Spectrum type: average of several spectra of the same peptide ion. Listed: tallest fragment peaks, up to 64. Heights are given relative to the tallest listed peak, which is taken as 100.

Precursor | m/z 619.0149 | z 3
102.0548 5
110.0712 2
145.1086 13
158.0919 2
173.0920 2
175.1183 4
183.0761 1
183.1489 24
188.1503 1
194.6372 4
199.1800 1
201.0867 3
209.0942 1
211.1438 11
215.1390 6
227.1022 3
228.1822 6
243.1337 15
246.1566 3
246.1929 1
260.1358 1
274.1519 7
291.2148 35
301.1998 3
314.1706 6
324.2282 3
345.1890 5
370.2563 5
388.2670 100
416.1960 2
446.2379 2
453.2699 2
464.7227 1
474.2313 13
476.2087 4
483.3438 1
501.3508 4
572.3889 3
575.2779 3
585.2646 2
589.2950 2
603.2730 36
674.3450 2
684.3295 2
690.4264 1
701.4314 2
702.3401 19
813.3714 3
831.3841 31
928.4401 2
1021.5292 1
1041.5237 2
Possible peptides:
1. [+144.1021]-EAEEVEPILEALPK[+144.1021] 99%
Mods: an iTRAQ 4-plex tag on the N-terminus and an iTRAQ 4-plex tag on K14; Calculated monoisotopic mass: 1854.0230 Da; Matched intensity: 92%; Bond coverage: 13 of 13; Order not fixed by the main ion series: none
Annotated peaks: E immonium (102.05), whole tag (145.11), internal AE-CO (173.09), internal AE-H2O (183.08), internal PI-CO (183.15), y2++ (194.64), internal AE (201.09), internal EP-H2O (209.09), internal PI (211.14), internal LE-CO (215.14), internal EP (227.10), internal LE (243.13), a1 (246.16), b1 (274.15), y1 (291.21), internal LEA (314.17), internal PIL (324.23), b2 (345.19), y2-H2O (370.26), y2 (388.27), a3 (446.24), internal EPIL (453.27), b3 (474.23), y3-H2O (483.34), y3 (501.35), y4 (572.39), a4 (575.28), b4-H2O (585.26), b4 (603.27), a5 (674.35), b5-H2O (684.33), y5 (701.43), b5 (702.34), b6-H2O (813.37), b6 (831.38), b7 (928.44), b8 (1041.52)

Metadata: Sampled organism(s): Arabidopsis thaliana. For these spectra the fragmentation method was HCD.